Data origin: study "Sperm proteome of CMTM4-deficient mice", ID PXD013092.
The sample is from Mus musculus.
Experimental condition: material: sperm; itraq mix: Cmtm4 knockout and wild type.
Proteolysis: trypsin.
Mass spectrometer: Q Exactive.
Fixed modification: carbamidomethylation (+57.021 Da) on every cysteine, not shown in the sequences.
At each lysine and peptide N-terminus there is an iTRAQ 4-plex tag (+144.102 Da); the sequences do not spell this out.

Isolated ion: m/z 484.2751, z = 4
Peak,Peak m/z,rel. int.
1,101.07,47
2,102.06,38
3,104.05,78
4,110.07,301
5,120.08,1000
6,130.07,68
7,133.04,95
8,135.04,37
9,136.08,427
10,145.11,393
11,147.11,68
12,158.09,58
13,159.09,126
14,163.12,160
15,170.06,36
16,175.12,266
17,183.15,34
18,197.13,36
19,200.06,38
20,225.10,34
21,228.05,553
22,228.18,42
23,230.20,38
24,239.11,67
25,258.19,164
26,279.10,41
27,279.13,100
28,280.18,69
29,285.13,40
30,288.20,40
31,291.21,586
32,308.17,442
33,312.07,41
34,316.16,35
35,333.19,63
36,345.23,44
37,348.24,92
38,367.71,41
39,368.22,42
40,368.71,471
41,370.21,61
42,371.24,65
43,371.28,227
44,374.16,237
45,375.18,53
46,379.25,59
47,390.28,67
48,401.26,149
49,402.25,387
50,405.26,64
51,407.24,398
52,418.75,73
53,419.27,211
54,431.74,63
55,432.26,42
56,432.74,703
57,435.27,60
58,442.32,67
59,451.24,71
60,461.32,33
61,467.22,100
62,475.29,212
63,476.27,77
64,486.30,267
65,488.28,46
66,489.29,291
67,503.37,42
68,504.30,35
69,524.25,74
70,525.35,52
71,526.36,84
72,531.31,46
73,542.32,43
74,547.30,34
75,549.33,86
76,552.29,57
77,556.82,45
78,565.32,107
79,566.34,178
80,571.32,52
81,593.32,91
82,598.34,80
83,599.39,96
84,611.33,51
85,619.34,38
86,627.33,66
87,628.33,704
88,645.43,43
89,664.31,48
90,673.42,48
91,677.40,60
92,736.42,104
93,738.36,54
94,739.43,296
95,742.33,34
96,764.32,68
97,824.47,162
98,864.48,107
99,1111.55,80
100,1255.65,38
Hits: {"GFKDQIYDIFQK": "very strong"}
Formula: C83[13C]9H140N19[15N]3O23 | Theoretical neutral mass: 1933.0675 Da | Share of listed intensity explained: 42% | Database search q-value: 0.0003 | Source protein: Eukaryotic initiation factor 4A-I (Eif4a1, P60843) | Protein positions: 191-202 | Species: Mus musculus | Measured neutral mass: 1933.071 Da
Fragment matches:
101.07,imm(Q)
120.08,imm(F)
136.08,imm(Y)
145.11,cleaved tag
291.21,y1+
368.71,b4++
401.26,y2-H2O+
402.25,y2-NH3+
419.27,y2+
432.74,b5++
489.29,b6++
566.34,y3+
628.33,b8++
736.42,b4+
864.48,b5+
1255.65,b8+